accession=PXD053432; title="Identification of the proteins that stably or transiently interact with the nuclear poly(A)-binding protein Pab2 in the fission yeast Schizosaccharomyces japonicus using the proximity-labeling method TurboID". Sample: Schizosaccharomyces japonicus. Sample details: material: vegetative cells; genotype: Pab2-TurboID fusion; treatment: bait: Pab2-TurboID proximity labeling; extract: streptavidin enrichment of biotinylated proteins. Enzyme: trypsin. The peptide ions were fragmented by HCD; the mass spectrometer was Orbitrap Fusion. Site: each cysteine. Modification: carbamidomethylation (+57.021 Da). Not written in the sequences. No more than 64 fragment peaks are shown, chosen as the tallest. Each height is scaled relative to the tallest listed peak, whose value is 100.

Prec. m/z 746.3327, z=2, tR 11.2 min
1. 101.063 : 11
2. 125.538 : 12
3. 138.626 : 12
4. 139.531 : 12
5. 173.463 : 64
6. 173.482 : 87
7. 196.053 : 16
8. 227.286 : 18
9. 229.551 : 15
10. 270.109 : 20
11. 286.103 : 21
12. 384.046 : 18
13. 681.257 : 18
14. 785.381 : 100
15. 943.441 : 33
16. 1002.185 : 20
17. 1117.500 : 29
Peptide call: SSEASSGTPSDGNAPK
Posterior probability: 60%
Also possible: none
Measured neutral mass: 1490.651 Da
Assignments: y8 (785.38); y10 (943.44); y12 (1117.50); b3-H2O (286.10)